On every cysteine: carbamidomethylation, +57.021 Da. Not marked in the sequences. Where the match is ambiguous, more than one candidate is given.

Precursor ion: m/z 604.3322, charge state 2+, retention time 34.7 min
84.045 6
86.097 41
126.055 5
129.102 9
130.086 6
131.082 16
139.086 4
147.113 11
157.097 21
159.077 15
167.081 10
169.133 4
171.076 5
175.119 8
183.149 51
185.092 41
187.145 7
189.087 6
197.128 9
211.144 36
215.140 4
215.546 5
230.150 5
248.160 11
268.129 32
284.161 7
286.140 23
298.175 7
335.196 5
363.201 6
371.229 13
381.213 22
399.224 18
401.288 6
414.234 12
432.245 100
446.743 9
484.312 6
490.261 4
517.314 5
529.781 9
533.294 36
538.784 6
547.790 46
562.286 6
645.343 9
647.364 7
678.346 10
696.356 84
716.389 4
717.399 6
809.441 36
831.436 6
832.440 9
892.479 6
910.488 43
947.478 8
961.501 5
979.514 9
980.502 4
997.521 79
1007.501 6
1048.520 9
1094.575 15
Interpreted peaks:
mz,ion
147.113,y1
248.160,y2
335.196,y3
432.245,y4
533.294,y5
696.356,y6
809.441,y7
910.488,y8
997.521,y9
1094.575,y10
547.790,y10²⁺
211.144,b2
298.175,b3
399.224,b4
129.102,y1-H2O
130.086,y1-NH3
230.150,y2-H2O
414.234,y4-H2O
678.346,y6-H2O
892.479,y8-H2O
446.743,y8-H2O²⁺
979.514,y9-H2O
980.502,y9-NH3
490.261,y9-H2O²⁺
538.784,y10-H2O²⁺
381.213,b4-H2O
183.149,a2
371.229,a4
157.097,internal PS-CO
167.081,internal PS-H2O
171.076,internal ST-H2O
185.092,internal PS
187.145,internal TI-CO
189.087,internal ST
197.128,internal TI-H2O
215.140,internal TI
268.129,internal PST-H2O
286.140,internal PST
562.286,internal PSTIY
86.097,imm. L/I
Plausible peptides:
  LPSTIYTPSTK - 99%
Calculated monoisotopic mass: 1206.6496 Da | Neutral mass: 1206.650 Da | Order taken from the database: none

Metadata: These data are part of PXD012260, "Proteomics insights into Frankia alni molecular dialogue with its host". The sample material stems from Frankia alni ACN14a. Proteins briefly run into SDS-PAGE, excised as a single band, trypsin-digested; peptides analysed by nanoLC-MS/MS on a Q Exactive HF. Sample details: strain: ACN14a. Cleavage enzyme: trypsin.